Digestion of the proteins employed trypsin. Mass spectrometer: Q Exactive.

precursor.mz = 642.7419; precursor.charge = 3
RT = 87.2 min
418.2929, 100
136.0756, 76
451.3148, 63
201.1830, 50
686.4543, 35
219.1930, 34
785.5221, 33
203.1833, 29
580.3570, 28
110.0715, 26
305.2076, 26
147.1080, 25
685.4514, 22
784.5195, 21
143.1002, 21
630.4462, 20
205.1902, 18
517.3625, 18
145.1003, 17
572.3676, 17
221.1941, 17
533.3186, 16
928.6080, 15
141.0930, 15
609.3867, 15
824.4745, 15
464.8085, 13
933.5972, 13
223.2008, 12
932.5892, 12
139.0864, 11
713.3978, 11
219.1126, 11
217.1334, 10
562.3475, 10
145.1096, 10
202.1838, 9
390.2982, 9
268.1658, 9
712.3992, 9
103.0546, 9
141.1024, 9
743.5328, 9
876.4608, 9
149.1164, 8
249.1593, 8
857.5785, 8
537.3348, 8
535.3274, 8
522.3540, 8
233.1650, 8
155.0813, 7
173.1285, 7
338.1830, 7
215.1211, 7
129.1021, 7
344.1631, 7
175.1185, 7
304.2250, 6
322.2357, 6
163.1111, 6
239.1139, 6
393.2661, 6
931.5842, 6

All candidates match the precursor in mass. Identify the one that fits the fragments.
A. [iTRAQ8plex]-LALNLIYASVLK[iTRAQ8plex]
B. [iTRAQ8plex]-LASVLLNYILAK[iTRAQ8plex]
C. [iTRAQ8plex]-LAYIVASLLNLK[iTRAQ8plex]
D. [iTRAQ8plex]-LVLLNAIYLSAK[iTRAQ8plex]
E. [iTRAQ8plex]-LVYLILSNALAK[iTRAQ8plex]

Candidate D. Matches (b and y ions) = 2 for A, 3 for B, 2 for C, 10 for D and 4 for E.

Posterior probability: 0.99
Peaks accounted for: 136.0756 is immonium Y, 390.2982 is a1, 418.2929 is b1, 451.3148 is y1, 517.3625 is b2, 522.3540 is y2, 535.3274 is y7^2+, 609.3867 is y3, 630.4462 is b3, 743.5328 is b4, 857.5785 is b5, 928.6080 is b6